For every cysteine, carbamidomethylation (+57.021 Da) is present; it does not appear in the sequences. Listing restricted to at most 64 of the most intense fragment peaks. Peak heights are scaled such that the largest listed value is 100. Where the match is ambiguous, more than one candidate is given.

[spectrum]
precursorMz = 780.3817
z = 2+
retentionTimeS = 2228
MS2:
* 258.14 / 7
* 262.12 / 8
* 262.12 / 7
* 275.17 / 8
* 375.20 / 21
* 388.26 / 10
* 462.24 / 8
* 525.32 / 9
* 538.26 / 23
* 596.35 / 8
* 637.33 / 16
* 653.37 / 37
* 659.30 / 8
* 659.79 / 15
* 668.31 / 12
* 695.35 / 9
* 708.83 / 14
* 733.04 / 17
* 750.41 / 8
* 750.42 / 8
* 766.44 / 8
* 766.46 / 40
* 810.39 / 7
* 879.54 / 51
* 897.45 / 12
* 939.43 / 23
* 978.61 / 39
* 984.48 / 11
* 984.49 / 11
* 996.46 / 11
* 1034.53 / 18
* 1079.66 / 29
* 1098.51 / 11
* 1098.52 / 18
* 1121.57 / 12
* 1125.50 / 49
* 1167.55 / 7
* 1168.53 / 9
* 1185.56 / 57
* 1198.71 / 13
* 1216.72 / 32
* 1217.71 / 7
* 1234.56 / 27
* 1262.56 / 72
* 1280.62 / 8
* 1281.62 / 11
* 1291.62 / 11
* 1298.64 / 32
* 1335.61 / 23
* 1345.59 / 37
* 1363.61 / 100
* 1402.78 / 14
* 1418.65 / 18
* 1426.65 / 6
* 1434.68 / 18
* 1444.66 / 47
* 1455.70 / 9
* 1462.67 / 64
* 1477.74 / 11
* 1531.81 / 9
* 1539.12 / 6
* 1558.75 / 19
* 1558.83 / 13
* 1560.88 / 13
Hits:
* NFLSNSM[Oxidation]LVNNYK - confident, 99%
Modifications: oxidation on M7; Share of listed intensity explained: 22%; Bonds covered: 8 of 12; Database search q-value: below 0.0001; Protein's organism: Chryseobacterium nematophagum
Peaks accounted for:
  262.12 b2
  375.20 b3
  462.24 b4
  538.26 y4
  637.33 y5
  750.41 y6
  897.45 y7
  984.49 y8
  1034.53 y9-64
  1098.52 y9
  1121.57 y10-64
  1167.55 y10-18
  1168.53 y10-17
  1185.56 y10
  1280.62 y11-18
  1281.62 y11-17
  1298.64 y11

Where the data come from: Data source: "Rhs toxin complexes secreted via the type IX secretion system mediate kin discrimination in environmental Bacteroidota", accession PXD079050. This one is from Chryseobacterium nematophagum. Proteolytic enzyme: trypsin. What were the spectra measured on? timsTOF HT.